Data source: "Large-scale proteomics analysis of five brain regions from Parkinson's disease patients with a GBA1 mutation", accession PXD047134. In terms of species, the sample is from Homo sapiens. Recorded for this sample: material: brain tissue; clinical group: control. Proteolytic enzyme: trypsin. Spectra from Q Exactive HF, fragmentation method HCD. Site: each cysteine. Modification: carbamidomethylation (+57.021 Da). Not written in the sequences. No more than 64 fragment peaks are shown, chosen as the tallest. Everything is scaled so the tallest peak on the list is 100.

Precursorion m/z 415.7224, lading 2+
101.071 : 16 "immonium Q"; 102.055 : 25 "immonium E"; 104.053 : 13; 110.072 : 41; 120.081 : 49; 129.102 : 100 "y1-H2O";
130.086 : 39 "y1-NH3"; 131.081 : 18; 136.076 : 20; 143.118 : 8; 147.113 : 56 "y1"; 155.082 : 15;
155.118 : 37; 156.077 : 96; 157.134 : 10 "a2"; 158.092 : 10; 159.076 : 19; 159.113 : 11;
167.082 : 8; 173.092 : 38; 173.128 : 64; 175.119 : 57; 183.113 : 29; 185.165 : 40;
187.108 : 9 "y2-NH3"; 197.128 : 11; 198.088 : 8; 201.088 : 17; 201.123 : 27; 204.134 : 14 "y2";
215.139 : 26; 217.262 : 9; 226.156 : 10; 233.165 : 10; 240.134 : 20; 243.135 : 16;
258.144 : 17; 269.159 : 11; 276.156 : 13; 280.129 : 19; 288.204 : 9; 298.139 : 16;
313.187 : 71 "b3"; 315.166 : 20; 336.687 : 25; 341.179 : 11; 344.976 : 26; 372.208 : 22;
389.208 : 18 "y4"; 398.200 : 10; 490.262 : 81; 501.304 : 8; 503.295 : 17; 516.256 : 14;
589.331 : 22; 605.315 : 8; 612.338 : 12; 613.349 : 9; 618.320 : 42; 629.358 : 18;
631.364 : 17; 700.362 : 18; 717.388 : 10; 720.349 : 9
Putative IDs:
1. ALQEQGGK, probability 65%
2. PGGWREK as its M+1 isotope, probability 5%
3. none of these, probability 30%
More than one sequence is compatible with the scan.